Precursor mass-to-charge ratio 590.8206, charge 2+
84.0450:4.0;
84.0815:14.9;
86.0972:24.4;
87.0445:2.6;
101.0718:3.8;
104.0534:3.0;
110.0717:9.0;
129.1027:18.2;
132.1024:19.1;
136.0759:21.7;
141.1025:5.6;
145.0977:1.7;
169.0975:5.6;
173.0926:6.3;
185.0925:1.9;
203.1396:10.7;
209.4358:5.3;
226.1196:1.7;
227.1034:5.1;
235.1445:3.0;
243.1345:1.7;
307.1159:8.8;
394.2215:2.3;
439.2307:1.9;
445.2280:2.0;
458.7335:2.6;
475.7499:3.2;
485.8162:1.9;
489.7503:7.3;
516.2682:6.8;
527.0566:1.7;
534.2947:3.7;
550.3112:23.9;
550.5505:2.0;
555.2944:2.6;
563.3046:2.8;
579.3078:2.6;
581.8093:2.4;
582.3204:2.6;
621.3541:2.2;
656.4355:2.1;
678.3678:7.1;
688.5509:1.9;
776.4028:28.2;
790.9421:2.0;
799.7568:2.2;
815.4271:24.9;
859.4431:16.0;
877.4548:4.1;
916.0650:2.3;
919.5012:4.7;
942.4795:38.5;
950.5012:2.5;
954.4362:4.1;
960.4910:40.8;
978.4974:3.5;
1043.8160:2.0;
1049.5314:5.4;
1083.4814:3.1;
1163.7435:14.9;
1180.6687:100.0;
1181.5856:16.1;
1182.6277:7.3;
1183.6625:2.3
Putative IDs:
  APRPGAPETTAL: 99%
Precursor mass error: +1.6 ppm
Backbone bonds with an ion: 7 of 11
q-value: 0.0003
From protein: Autophagy-related protein 9A (ATG9A, Q7Z3C6)
Location: 766-777
Species: Homo sapiens
Precursor neutral mass: 1179.627 Da
Interpreted peaks:
132.1024  y1
203.1396  y2
555.2944  y11(2+)
169.0975  b2
550.3112  b6
776.4028  b8
877.4548  b9
439.2307  b9(2+)
978.4974  b10
489.7503  b10(2+)
1049.5314  b11
516.2682  y5-H2O
859.4431  b9-H2O
960.4910  b10-H2O
141.1025  a2
950.5012  a10
581.8093  parent-H2O(2+)
226.1196  internal PGA
84.0450  imm E-H2O
86.0972  imm L/I

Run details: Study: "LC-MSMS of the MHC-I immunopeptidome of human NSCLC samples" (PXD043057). Organism: Homo sapiens. Prep note: protease digestion skipped. Data were collected on orbitrap.